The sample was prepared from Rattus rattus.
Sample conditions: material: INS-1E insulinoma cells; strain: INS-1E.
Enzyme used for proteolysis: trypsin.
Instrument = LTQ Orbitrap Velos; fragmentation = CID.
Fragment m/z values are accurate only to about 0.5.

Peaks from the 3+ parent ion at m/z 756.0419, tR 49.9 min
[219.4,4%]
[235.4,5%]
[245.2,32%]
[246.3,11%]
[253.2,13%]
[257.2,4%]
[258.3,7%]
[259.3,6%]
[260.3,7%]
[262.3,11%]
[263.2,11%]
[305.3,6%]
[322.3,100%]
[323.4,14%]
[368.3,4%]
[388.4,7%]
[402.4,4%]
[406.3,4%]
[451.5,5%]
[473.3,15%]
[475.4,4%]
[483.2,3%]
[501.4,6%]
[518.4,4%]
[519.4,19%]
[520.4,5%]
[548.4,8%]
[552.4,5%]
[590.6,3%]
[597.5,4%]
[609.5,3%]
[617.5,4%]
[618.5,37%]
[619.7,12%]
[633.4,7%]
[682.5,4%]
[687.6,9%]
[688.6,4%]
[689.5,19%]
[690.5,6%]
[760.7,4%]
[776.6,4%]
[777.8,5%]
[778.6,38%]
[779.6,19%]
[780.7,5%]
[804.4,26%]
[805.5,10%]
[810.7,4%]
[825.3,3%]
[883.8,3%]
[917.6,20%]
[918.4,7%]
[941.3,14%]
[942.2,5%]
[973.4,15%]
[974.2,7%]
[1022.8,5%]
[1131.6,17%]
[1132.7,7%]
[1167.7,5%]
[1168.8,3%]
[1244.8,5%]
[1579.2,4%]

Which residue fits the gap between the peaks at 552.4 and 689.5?
Measured gap 137.1 versus residue mass 137.1: a match to histidine (H).

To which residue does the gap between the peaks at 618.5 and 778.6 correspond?
The residue mass of cysteine (C) with carbamidomethylation is 160.0, which matches the gap of 160.1.

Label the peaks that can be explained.
322.3,y2
219.4,y3²⁺
552.4,y4
689.5,y5
804.4,y6
917.6,y7
1131.6,y9
1244.8,y10
406.3,b1
519.4,b2
618.5,b3
778.6,b4
1022.8,b6
973.4,b14²⁺
305.3,y2-NH3
687.6,y11-H2O²⁺
501.4,b2-H2O
590.6,a3
520.4,b2 13C
619.7,b3 13C
690.5,y5 13C
779.6,b4 13C
805.5,y6 13C
918.4,y7 13C
1132.7,y9 13C

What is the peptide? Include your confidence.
{"(itraq8)-TIVC(cam)PM(ox)IDVIDHDDFR": "99%"}